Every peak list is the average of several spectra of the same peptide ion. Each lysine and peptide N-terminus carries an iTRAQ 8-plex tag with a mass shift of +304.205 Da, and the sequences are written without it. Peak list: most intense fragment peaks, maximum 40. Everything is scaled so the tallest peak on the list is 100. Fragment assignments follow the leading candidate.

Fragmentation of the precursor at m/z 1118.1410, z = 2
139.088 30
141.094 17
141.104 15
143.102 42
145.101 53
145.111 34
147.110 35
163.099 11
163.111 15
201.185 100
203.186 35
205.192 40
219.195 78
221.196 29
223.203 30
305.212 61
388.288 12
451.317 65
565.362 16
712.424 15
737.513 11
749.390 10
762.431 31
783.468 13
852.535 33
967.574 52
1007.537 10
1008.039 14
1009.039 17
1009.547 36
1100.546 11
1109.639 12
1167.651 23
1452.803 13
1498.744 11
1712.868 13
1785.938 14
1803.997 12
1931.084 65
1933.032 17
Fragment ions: 451.32 y1; 565.36 y2; 712.42 y3; 783.47 y4; 1498.74 y11; 737.51 b1; 852.54 b2; 967.57 b3; 1167.65 b5; 1452.80 b8; 762.43 b9++; 1109.64 prec-NH3++; 305.21 tag ion
First choice: KDDAELTAAFNK, probability 99%
Share of listed intensity explained: 31%; Order taken from the database: A4-E5, L6-A8

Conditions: The sample was sourced from Escherichia coli. Fragmentation: HCD.